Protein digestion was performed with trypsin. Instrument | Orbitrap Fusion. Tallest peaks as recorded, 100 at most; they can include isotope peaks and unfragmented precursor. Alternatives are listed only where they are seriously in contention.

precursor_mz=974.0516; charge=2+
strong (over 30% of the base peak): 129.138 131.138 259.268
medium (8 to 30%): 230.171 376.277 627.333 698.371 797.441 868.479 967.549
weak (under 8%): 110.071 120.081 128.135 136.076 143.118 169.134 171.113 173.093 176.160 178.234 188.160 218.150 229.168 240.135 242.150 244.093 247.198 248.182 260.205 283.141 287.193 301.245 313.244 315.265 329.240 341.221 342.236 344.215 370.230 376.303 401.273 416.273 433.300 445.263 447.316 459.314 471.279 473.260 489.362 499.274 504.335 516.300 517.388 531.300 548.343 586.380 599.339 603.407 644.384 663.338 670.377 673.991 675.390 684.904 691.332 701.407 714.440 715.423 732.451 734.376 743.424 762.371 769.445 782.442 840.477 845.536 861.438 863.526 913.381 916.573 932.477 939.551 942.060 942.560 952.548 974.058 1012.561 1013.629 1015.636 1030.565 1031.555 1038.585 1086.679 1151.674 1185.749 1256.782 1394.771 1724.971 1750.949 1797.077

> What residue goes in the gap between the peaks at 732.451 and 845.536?
Gap of 113.085 observed, consistent with residue mass 113.084 for leucine or isoleucine (L/I).

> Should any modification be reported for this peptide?
Yes; a TMT 6/10/11-plex tag on the N-terminus, oxidation on M2 and a TMT 6/10/11-plex tag on K14.

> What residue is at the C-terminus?
Lysine, symbol K.

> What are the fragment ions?
mz,ion
376.277,y1 +K[TMT6plex]
489.362,y2 +L
603.407,y3 +N
732.451,y4 +E
845.536,y5 +I
916.573,y6 +A
1015.636,y7 +V
1086.679,y8 +A
1185.749,y9 +V
1256.782,y10 +A
287.193,b1 +[TMT6plex]-G
691.332,b4 +M[Oxidation]EQ
762.371,b5 +A
861.438,b6 +V
932.477,b7 +A
1031.555,b8 +V
586.380,y3-NH3
714.440,y4-H2O
715.423,y4-NH3
370.230,b2-CH4SO
499.274,b3-CH4SO
627.333,b4-CH4SO
698.371,b5-CH4SO
797.441,b6-CH4SO
868.479,b7-CH4SO
967.549,b8-CH4SO
1038.585,b9-CH4SO
1151.674,b10-CH4SO
663.338,a4
734.376,a5
942.060,p-CH4SO++
974.058,p++
242.150,int. AVA
341.221,int. AVAV
230.171,tag ion
128.135,reporter
129.138,reporter
131.138,reporter
942.560,p-CH4SO++ iso1

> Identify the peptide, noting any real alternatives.
- [TMT6plex]-GM[Oxidation]EQAVAVAIENLK[TMT6plex], 99%

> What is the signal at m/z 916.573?
The peak at m/z 916.573 comes from y6, that is, the last 6 residues (AIENLK), charge 1+.

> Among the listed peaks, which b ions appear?
b1, b4, b5, b6, b7 and b8.

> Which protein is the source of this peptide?
Chaperonin GroEL (groEL, P28598), residues 118 to 131 (not unique: other genes encoding it, 1).

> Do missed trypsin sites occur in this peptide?
Missed sites: 0.